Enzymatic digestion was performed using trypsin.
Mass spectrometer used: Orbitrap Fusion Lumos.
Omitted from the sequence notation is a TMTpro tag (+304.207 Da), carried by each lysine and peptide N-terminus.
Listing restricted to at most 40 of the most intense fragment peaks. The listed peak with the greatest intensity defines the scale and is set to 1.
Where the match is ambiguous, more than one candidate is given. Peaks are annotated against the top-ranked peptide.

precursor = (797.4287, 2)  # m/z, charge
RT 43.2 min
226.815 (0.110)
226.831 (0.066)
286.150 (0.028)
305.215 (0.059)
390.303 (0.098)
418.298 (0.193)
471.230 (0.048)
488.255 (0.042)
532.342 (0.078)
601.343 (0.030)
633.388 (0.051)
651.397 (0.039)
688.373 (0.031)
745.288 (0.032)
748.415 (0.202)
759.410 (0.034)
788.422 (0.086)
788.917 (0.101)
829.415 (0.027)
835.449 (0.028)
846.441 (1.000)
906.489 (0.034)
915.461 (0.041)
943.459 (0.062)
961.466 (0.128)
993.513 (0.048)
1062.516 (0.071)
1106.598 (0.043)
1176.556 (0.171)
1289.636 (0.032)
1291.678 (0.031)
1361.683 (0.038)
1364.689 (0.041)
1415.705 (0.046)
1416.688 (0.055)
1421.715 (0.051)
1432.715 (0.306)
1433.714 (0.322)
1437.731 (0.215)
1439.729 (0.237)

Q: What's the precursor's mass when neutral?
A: 1592.843 Da, where the mass equals 2 times (m/z − 1.00728).

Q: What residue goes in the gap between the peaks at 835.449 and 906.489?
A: They sit 71.040 apart, and that matches alanine (A) (residue mass 71.037).

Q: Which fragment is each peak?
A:
  286.150 y2-NH3
  305.215 tag ion
  390.303 a1
  418.298 b1
  471.230 y4-NH3
  488.255 y4
  532.342 b2
  601.343 y5
  633.388 b3
  688.373 y6
  748.415 b4
  759.410 y7
  788.422 p-H2O 2+
  788.917 p-NH3 2+
  829.415 y8-NH3
  835.449 b5
  846.441 y8
  906.489 b6
  943.459 y9-H2O
  961.466 y9
  993.513 b7
  1062.516 y10
  1106.598 b8
  1176.556 y11
  1291.678 b10

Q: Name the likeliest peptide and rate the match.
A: INTN[Deamidated]SASLNAQR
Est. probability: 0.99

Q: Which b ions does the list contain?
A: b1, b2, b3, b4, b5, b6, b7, b8 and b10.

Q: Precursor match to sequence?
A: The computed m/z is 797.4294; the error is therefore -0.9 ppm.

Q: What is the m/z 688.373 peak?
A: m/z 688.373 is identified as y6, representing the last 6 residues (SLNAQR), charge 1+.

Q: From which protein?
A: Flagellin (flaA, Q6MQQ2), residues 5 to 16.